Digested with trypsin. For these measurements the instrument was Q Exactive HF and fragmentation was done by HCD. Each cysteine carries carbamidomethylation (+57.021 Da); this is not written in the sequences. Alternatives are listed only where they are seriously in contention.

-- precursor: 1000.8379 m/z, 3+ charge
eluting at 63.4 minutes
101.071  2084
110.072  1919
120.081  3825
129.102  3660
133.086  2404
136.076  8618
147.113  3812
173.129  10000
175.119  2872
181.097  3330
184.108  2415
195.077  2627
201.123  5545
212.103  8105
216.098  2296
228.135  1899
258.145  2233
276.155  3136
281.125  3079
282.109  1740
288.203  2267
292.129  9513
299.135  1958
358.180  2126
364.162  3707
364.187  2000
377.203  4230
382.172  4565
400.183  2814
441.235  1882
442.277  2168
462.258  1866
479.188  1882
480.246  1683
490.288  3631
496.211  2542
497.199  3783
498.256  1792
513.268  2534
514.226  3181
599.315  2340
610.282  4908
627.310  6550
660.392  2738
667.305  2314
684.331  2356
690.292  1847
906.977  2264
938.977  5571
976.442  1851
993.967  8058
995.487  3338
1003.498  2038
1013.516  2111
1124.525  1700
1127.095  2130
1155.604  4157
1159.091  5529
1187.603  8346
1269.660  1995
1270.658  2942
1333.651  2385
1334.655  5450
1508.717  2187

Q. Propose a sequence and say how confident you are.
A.
* NPSTNLGPTLEPEEVVEHLM[Oxidation]HGILTEK | almost certain, 99%

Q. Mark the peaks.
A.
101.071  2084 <n/a>
110.072  1919 <immonium H>
120.081  3825 <n/a>
129.102  3660 <y1-H2O>
133.086  2404 <n/a>
136.076  8618 <n/a>
147.113  3812 <y1>
173.129  10000 <n/a>
175.119  2872 <n/a>
181.097  3330 <n/a>
184.108  2415 <a2>
195.077  2627 <b2-NH3>
201.123  5545 <n/a>
212.103  8105 <b2>
216.098  2296 <internal TN>
228.135  1899 <internal NL>
258.145  2233 <y2-H2O>
276.155  3136 <y2>
281.125  3079 <b3-H2O>
282.109  1740 <b3-NH3>
288.203  2267 <n/a>
292.129  9513 <n/a>
299.135  1958 <b3>
358.180  2126 <n/a>
364.162  3707 <n/a>
364.187  2000 <n/a>
377.203  4230 <y3>
382.172  4565 <b4-H2O>
400.183  2814 <b4>
441.235  1882 <internal PTLE>
442.277  2168 <n/a>
462.258  1866 <n/a>
479.188  1882 <n/a>
480.246  1683 <n/a>
490.288  3631 <y4>
496.211  2542 <b5-H2O>
497.199  3783 <b5-NH3>
498.256  1792 <n/a>
513.268  2534 <internal PSTNL>
514.226  3181 <b5>
599.315  2340 <a6>
610.282  4908 <b6-NH3>
627.310  6550 <b6>
660.392  2738 <y6>
667.305  2314 <b7-NH3>
684.331  2356 <b7>
690.292  1847 <n/a>
906.977  2264 <y16-CH4SO²⁺>
938.977  5571 <y16²⁺>
976.442  1851 <n/a>
993.967  8058 <n/a>
995.487  3338 <n/a>
1003.498  2038 <y17²⁺>
1013.516  2111 <n/a>
1124.525  1700 <n/a>
1127.095  2130 <y20-CH4SO²⁺>
1155.604  4157 <y21-CH4SO²⁺>
1159.091  5529 <y20²⁺>
1187.603  8346 <y21²⁺>
1269.660  1995 <n/a>
1270.658  2942 <n/a>
1333.651  2385 <n/a>
1334.655  5450 <n/a>
1508.717  2187 <n/a>
Probable second peptide in the scan: SIYQSSPLFGM[Oxidation]YFSVEK/2 at m/z 999.98, with b2 = 201.123; b3 = 364.187; y4 = 462.258; y8 = 976.442; y11 = 1333.651